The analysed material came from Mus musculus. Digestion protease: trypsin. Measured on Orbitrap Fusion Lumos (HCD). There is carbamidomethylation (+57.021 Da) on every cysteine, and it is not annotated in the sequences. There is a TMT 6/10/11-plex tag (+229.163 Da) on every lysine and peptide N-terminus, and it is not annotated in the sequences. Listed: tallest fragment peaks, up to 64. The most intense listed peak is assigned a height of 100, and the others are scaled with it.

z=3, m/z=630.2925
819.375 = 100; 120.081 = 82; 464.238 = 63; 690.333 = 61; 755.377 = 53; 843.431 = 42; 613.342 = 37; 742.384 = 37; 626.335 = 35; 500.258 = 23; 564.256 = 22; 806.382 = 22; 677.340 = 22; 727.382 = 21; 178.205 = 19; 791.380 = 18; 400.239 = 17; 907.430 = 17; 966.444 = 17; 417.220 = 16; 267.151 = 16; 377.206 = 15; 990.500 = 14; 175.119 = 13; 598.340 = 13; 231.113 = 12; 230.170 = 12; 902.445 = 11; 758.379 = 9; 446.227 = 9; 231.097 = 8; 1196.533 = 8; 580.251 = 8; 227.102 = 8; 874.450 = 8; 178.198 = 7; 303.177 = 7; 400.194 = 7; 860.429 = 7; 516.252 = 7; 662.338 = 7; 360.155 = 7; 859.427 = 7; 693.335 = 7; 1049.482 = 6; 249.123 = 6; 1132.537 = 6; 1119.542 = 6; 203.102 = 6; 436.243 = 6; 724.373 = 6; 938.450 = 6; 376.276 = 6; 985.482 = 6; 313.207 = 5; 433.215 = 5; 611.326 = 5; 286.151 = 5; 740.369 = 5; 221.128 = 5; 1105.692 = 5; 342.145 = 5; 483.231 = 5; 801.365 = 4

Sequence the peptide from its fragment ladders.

Precursor record: m/z 630.2925 | charge 3+ | neutral mass 1887.856 Da.

The y-ion series, read from the C-terminus, with a start of 19.018 (water plus a proton):
y1 175.119: +156.101 = R
y2 303.177: +128.058 = Q
y3 417.220: +114.043 = N
y4 580.251: +163.031 = M(+31.99)
y5 693.335: +113.084 = L/I
Last y ion to whole peptide (MH+): 1195.53 = a stretch of undetermined residues

b-ion ladder, read starting at the N-terminus, from a single proton (1.007):
b1 377.206: +376.199 = M(+15.99) with the terminal +229.16
b2 464.238: +87.032 = S
b4 690.333: +226.095 = tentatively E + P, order unknown
b5 819.375: +129.042 = E
b6 966.444: +147.069 = F
b8 1196.533: +230.089 = tentatively E + T, or M + V, order unknown

Putting the steps together: M(ox)S[gap 226.095]EF[gap 230.089]LM(diox)NQR. This is not a full sequence. Leu and Ile weigh the same, so both are written L.

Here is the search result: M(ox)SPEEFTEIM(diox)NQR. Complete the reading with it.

226.095 Da is PE, whose residues add up to 226.095.
230.089 Da is TE, whose residues add up to 230.090.
The peptide's calculated mass is 1887.855 Da.

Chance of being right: 0.90
Assignments: [(120.081, "imm(F)"), (175.119, "y(1)"), (203.102, "int(TE-CO)"), (221.128, "int(FT-CO)"), (227.102, "int(PE)"), (230.170, "tag ion"), (231.097, "int(TE)"), (231.113, "int(FT-H2O)"), (249.123, "int(FT)"), (286.151, "y(2)-NH3"), (303.177, "y(2)"), (377.206, "b(1)"), (400.194, "y(3)-NH3"), (400.239, "b(2)-CH4SO"), (417.220, "y(3)"), (436.243, "a(2)"), (446.227, "b(2)-H2O"), (464.238, "b(2)"), (580.251, "y(4)"), (626.335, "b(4)-CH4SO"), (662.338, "a(4)"), (690.333, "b(4)"), (693.335, "y(5)"), (755.377, "b(5)-CH4SO"), (791.380, "a(5)"), (801.365, "b(5)-H2O"), (819.375, "b(5)"), (902.445, "b(6)-CH4SO"), (938.450, "a(6)"), (966.444, "b(6)"), (1049.482, "b(7)-H2O"), (1132.537, "b(8)-CH4SO"), (1196.533, "b(8)")]